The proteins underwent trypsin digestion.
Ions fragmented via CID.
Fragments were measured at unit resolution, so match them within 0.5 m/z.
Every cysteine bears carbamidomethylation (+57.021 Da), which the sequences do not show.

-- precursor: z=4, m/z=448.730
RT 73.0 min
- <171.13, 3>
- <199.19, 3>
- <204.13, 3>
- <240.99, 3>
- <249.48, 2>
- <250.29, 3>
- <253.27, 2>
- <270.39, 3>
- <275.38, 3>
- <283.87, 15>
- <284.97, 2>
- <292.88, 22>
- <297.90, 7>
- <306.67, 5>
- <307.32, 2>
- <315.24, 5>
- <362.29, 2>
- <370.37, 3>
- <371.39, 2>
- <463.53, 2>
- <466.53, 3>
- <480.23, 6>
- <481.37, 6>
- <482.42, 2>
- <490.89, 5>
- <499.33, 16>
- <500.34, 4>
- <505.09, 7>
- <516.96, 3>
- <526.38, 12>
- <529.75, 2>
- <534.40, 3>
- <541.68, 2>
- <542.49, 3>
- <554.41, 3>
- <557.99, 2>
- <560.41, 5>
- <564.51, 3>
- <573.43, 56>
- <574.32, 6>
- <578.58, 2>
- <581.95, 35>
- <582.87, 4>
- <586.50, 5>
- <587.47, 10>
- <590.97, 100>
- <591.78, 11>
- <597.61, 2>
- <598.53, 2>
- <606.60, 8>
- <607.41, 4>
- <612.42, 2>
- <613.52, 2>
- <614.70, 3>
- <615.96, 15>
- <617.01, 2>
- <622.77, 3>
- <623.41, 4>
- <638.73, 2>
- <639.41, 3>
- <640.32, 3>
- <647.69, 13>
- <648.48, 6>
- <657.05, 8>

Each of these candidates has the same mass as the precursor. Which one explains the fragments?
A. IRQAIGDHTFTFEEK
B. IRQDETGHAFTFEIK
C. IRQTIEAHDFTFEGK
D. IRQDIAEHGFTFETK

C

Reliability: 99%
Peaks accounted for:
y2 204.13
y4 480.23
b4 499.33
b4 M+1 500.34
y9++ 526.38
y10-H2O++ 581.95
y10++ 590.97
b10++ 606.60
y11++ or b11-H2O++ 647.69